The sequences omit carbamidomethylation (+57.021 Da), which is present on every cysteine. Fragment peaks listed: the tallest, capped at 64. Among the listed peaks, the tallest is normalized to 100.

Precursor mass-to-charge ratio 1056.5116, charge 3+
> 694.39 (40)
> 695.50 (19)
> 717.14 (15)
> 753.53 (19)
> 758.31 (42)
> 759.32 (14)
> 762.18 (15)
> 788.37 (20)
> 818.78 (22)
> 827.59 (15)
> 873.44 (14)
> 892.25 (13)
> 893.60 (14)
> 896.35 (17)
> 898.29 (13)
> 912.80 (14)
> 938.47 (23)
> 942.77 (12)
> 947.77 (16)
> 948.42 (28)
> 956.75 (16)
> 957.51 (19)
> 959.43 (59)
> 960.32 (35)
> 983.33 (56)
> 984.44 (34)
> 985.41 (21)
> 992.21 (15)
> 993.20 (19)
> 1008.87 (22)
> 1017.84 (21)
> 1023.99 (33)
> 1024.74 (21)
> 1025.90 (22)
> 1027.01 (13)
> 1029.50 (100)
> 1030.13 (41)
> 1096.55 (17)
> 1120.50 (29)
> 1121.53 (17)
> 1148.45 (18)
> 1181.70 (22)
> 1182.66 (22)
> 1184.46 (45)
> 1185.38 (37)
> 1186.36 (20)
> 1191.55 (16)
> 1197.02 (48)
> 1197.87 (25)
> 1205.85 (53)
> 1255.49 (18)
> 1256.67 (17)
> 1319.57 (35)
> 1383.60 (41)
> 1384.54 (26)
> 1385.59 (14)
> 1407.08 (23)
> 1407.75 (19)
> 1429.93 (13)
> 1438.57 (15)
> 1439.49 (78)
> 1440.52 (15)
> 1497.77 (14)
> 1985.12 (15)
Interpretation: QYPLFRPPAQWSSLLGAAHSSDYSM[+15.9949]WR
Assignment confidence: highly likely
Modified residues: oxidation on M25; Formula: C145H207N39O40S; Precursor error: +1.5 ppm; Cleavages seen: 6 of 26; Protein: Spondin-2 (SPON2, Q9BUD6)
Fragment matches:
758.31: y5
873.44: y6
1184.46: y9
1255.49: y10
1383.60: y12
1438.57: y25^2
959.43: y25^3
957.51: b17^2
1148.45: b21^2
1205.85: b22^2
827.59: b14-H2O^2
788.37: b6-NH3 or y21^3
759.32: y5 M+1
1185.38: y9 M+1
1256.67: y10 M+1
1384.54: y12 M+1

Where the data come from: Organism(s): Homo sapiens. Experimental condition: strain: endometrial stromal cells from menstrual blood; material: conditioned medium (secretome); treatment: sublethal H2O2 oxidative stress (senescent); time: 7 days after oxidative stress; medium: serum-free DMEM/F12, 16 h conditioning. Digestion protease: trypsin. What were the spectra measured on? LTQ Orbitrap Velos. The fragment scans are low resolution (about ±0.5 m/z).